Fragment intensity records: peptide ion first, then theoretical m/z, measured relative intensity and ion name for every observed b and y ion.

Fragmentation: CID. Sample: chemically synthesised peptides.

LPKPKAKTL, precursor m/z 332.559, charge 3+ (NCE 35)
382.263 1 b7(2+)
393.266 5 y7(2+)
432.787 6 b8(2+)
441.792 100 y8(2+)
657.429 3 y6

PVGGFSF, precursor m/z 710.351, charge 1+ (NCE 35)
253.118 13 y2
254.150 8 b3
311.171 20 b4
400.187 5 y3
457.208 2 y4
458.240 100 b5
514.230 32 y5
545.272 78 b6
613.298 12 y6

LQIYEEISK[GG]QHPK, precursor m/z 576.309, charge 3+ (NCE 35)
242.150 19 b2
244.166 2 y2
355.234 3 b3
419.730 2 y6(2+)
476.272 3 y7(2+)
509.283 2 y4
518.297 1 b4
540.793 3 y8(2+)
605.315 3 y9(2+)
686.846 29 y10(2+)
742.381 4 b11(2+)
743.388 100 y11(2+)
807.418 7 y12(2+)
838.453 2 y6

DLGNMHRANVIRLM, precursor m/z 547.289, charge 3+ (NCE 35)
229.118 4 b2
286.140 1 b3
400.183 2 b4
412.695 5 b7(2+)
448.214 3 b8(2+)
486.792 12 y8(2+)
505.235 5 b9(2+)
531.223 4 b5
532.328 8 y4
555.322 23 y9(2+)
620.842 11 y10(2+)
631.396 3 y5
668.282 4 b6
677.863 13 y11(2+)
689.362 2 b12(2+)
706.374 100 y12(2+)
745.439 6 y6
745.904 2 b13(2+)
762.916 1 y13(2+)
816.476 3 y7

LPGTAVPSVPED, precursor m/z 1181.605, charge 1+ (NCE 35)
360.140 7 y3
459.209 1 y4
539.319 11 b6
643.293 37 y6
723.404 7 b8
742.362 5 y7
822.472 100 b9
971.468 4 y10
1048.567 7 b11
1068.521 2 y11

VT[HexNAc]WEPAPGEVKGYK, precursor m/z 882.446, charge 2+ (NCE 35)
367.198 5 y3
404.203 1 b2
439.243 2 y8(2+)
495.293 3 y4
523.287 6 y10(2+)
587.809 5 y11(2+)
594.361 7 y5
680.848 20 y12(2+)
719.325 1 b4
723.404 1 y6
948.515 3 y9
1045.568 100 y10
1174.610 10 y11
1360.690 7 y12

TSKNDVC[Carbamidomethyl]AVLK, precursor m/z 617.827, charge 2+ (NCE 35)
189.087 2 b2
260.197 17 y2
317.182 4 b3
359.265 6 y3
430.302 8 y4
431.225 10 b4
438.698 3 b8(2+)
488.232 2 b9(2+)
523.787 100 y9(2+)
544.774 2 b10(2+)
546.252 19 b5
567.303 19 y10(2+)
590.333 25 y5
645.320 9 b6
689.401 27 y6
804.428 29 y7
805.351 13 b7
876.388 5 b8
918.471 79 y8
975.456 22 b9
1046.566 5 y9
1088.541 19 b10